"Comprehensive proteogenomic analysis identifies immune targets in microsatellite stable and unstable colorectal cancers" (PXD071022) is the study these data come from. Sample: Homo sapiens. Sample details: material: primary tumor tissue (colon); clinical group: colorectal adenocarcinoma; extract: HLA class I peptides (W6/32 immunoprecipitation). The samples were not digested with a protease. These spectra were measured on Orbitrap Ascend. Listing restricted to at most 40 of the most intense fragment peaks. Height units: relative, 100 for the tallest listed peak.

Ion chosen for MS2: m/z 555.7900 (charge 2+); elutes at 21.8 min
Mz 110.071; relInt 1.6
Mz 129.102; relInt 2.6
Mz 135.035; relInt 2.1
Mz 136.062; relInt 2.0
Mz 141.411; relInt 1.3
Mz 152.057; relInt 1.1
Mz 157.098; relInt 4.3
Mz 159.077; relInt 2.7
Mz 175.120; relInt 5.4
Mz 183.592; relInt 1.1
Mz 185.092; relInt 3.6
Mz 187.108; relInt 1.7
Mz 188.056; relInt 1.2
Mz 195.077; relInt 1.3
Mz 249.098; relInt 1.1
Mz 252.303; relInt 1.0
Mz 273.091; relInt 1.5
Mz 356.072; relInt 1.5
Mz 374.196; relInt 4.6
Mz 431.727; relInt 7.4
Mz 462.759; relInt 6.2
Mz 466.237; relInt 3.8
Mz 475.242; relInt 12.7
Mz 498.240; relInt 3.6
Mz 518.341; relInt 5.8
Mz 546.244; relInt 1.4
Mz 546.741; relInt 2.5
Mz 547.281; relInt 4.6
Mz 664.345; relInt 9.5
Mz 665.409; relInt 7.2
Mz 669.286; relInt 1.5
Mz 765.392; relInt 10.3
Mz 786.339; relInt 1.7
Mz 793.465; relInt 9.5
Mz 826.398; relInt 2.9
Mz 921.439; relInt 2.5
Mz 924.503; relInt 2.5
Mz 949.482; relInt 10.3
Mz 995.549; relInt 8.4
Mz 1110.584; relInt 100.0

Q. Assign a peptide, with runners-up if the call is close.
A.
- DAMQFSKKR: 0.99

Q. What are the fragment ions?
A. 175.120 y1, 518.341 y4, 665.409 y5, 793.465 y6, 924.503 y7, 462.759 y7^2+, 995.549 y8, 159.077 a2, 547.281 parent-NH3^2+

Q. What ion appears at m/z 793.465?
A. For m/z 793.465, the assignment is y6: the last 6 residues (QFSKKR), charge 1+.

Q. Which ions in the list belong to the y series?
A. y1, y4, y5, y6, y7 and y8.

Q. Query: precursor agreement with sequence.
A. Theory gives m/z 555.7899; the error is then +0.3 ppm.

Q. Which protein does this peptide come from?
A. Zinc finger protein 281 (ZNF281, Q9Y2X9), residues 533 to 541.